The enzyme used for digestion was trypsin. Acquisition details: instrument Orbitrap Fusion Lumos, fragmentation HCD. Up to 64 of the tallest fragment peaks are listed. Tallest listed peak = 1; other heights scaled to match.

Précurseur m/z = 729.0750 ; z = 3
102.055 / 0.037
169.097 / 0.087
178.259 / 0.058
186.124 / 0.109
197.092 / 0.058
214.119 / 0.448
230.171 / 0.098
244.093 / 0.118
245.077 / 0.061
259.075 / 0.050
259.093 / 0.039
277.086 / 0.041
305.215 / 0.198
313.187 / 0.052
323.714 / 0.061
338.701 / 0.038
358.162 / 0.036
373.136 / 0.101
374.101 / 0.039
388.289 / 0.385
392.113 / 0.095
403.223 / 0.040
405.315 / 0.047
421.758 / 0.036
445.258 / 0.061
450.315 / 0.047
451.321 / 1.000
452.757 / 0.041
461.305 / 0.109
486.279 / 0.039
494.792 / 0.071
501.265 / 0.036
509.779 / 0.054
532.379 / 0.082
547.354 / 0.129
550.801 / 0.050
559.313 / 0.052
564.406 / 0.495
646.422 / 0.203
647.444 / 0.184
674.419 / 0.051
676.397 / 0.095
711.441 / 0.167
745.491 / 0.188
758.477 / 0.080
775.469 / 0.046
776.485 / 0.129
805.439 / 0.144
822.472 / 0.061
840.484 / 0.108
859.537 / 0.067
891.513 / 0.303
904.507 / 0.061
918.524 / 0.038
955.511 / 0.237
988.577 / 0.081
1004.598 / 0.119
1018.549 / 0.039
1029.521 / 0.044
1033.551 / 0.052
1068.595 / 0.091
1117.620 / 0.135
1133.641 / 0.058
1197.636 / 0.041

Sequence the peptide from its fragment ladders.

The precursor sits at m/z 729.0750 with charge 3+, so the neutral mass is 2184.203 Da.

For the y series, read from the C-terminus and start from water plus a proton (19.018):
y1 451.321: +432.303 = K(+304.21)
y2 564.406: +113.085 = L/I
y3 711.441: +147.035 = M(+15.99)
y4 840.484: +129.043 = E
y5 955.511: +115.027 = D
y6 1068.595: +113.084 = L/I
y7 1197.636: +129.041 = E
From the end of the y ladder to the whole peptide (MH+): 987.57 = an unresolved gap

The b series goes from the N-terminus, and its starting value is a proton (1.007):
b2 214.119: +213.112 = a gap that fits G + R, or N + V (order open)
b3 313.187: +99.068 = V
b4 745.491: +432.304 = K(+304.21)
b5 859.537: +114.046 = N
b6 988.577: +129.040 = E
b7 1117.620: +129.043 = E

The steps fix [gap 213.112]VK(+304.21)NEELDEM(+15.99)LK(+304.21), where a mass stands for residues that they leave open. Each L may be isoleucine.

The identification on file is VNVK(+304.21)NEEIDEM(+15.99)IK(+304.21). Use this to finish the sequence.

VN weighs 213.111, for the gap of 213.112.
Total: 2184.196 Da calculated, 2184.203 Da from the precursor.

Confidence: 99%
Fragment matches: y1 451.321, y2 564.406, y3 711.441, y4 840.484, y5 955.511, y6 1068.595, y7 1197.636, b2 214.119, b3 313.187, b4 745.491, b5 859.537, b6 988.577, b6^2 494.792, b7 1117.620, b7^2 559.313, y3-CH4SO 647.444, y4-CH4SO 776.485, y4-H2O 822.472, y5-CH4SO 891.513, y6-CH4SO 1004.598, y7-CH4SO 1133.641, b2-NH3 197.092, b5-NH3^2 421.758, b6-NH3^2 486.279, b7-NH3^2 550.801, a2 186.124, NE internal 244.093, DE internal 245.077, EM(+15.99)-H2O internal 259.075, EE internal 259.093, EM(+15.99) internal 277.086, EID internal 358.162, NEE internal 373.136, DEM(+15.99)-H2O internal 374.101, DEM(+15.99) internal 392.113, VK(+304.21) internal 532.379, K(+304.21)N internal 547.354, NVK(+304.21) internal 646.422, K(+304.21)NE internal 676.397, VK(+304.21)NE internal 775.469, K(+304.21)NEE internal 805.439, E immonium 102.055, intact tag 305.215